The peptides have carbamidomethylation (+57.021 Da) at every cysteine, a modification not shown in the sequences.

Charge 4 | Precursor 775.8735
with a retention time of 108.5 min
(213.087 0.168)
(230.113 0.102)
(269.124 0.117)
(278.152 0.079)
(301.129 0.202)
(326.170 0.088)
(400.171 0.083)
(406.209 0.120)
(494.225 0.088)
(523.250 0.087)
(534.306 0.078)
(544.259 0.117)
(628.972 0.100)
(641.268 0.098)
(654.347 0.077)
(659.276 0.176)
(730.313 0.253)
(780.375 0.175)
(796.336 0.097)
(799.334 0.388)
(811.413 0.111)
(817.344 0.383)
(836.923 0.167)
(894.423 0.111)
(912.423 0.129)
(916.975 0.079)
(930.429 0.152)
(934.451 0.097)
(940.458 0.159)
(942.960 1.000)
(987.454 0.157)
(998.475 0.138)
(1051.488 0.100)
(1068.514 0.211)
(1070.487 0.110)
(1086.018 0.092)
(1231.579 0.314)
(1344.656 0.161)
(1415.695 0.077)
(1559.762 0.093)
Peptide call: YHGDSVASLGTQPDLGSALYQENYKQMK - 0.99
Molecular formula: C135H206N36O46S; Matched intensity: 91%; Bonds covered: 19 of 27; Source protein: Methylcrotonoyl-CoA carboxylase beta chain, mitochondrial (MCCC2, Q9HCC0); Species: Homo sapiens; Neutral mass: 3099.465 Da; Cleavage: one end was not made by the enzyme
Labelled peaks:
(213.087 0.168) int(PD)
(230.113 0.102) int(TQ)
(269.124 0.117) ?
(278.152 0.079) y2+
(301.129 0.202) b2+
(326.170 0.088) int(PDL)
(400.171 0.083) b8-H2O++
(406.209 0.120) y3+
(494.225 0.088) b10++
(523.250 0.087) ?
(534.306 0.078) y4+
(544.259 0.117) ?
(628.972 0.100) y16+++
(641.268 0.098) b6-H2O+
(654.347 0.077) ?
(659.276 0.176) b6+
(730.313 0.253) b7+
(780.375 0.175) y13++
(796.336 0.097) ?
(799.334 0.388) b8-H2O+
(811.413 0.111) y6+
(817.344 0.383) b8+
(836.923 0.167) y14++
(894.423 0.111) y15++
(912.423 0.129) b9-H2O+
(916.975 0.079) ?
(930.429 0.152) b9+
(934.451 0.097) y16-NH3++
(940.458 0.159) y7+
(942.960 1.000) y16++
(987.454 0.157) b10+
(998.475 0.138) y17-NH3++
(1051.488 0.100) y8-NH3+
(1068.514 0.211) y8+
(1070.487 0.110) b11-H2O+
(1086.018 0.092) y19++
(1231.579 0.314) y9+
(1344.656 0.161) y10+
(1415.695 0.077) y11+
(1559.762 0.093) y13+

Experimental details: The study covers Homo sapiens and Mus musculus. Proteins were proteolysed with trypsin. Instrument of acquisition: Q Exactive.